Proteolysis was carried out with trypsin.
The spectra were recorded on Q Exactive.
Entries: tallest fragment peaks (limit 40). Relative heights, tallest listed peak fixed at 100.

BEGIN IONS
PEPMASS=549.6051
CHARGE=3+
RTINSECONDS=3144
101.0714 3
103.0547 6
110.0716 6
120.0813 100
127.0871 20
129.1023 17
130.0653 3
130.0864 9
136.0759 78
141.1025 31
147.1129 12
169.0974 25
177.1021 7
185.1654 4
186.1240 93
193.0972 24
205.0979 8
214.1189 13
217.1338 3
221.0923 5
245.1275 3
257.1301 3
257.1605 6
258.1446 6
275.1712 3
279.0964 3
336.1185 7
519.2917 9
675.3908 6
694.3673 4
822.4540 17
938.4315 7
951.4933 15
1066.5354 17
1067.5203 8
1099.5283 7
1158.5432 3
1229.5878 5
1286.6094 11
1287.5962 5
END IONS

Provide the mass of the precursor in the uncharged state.
1645.793 Da, found by subtracting 1.00728 from the m/z and multiplying the difference by 3.

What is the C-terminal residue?
That is lysine (K).

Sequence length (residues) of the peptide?
The peptide is 13 residues long.

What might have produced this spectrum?
NVFGYDEFRPFQK (0.99)

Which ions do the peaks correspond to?
120.0813 = imm(F), 186.1240 = a2, 136.0759 = imm(Y), 193.0972 = int. GY-CO, 129.1023 = y1-H2O, 1066.5354 = y8, 822.4540 = y6, 951.4933 = y7, 214.1189 = b2, 147.1129 = y1, 1286.6094 = y10, 519.2917 = y4, 130.0864 = y1-NH3, 205.0979 = int. FG, 336.1185 = int. GYD, 177.1021 = int. FG-CO, 675.3908 = y5, 258.1446 = y2-NH3, 257.1605 = y2-H2O, 221.0923 = int. GY, 1229.5878 = y9, 245.1275 = int. PF, 101.0714 = imm(Q), 279.0964 = int. YD, 275.1712 = y2, 217.1338 = int. PF-CO

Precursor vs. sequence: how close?
Theory gives m/z 549.6036; the error is then +2.8 ppm.

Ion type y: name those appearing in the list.
y1, y2, y4, y5, y6, y7, y8, y9 and y10.

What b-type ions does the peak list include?
b2.

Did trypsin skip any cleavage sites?
There are none.